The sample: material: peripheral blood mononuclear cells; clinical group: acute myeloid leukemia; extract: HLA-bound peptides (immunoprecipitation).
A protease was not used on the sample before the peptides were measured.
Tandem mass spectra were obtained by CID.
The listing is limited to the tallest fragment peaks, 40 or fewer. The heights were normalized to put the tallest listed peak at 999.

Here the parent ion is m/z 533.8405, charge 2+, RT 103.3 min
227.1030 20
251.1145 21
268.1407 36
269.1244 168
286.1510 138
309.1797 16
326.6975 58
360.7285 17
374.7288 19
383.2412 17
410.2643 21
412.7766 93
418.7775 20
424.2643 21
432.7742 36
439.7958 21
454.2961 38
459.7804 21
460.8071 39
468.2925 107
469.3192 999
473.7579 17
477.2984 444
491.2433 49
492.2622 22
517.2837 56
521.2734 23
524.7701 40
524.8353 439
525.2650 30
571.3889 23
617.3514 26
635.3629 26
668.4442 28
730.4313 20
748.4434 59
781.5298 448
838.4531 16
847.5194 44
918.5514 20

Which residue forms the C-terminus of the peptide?
Leucine or isoleucine (L/I).

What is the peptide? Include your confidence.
{"ERPIRIVAL": "99%"}

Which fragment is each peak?
268.1407 = b2-18, 269.1244 = b2-17, 286.1510 = b2, 326.6975 = b5^2, 374.7288 = b6-17^2, 383.2412 = b6^2, 424.2643 = b7-17^2, 432.7742 = b7^2, 459.7804 = b8-17^2, 460.8071 = y8-17^2, 468.2925 = b8^2, 469.3192 = y8^2, 524.8353 = prec-18^2, 571.3889 = y5, 635.3629 = b5-17, 748.4434 = b6-17, 781.5298 = y7, 847.5194 = b7-17, 918.5514 = b8-17

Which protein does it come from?
U5 small nuclear ribonucleoprotein 200 kDa helicase (SNRNP200, O75643), residues 1482 to 1490.

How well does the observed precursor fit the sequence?
Against the calculated m/z of 533.8402, the error is +0.5 ppm.

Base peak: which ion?
m/z 469.3192 is assigned as y8^2, that is, the last 8 residues (RPIRIVAL), charge 2+.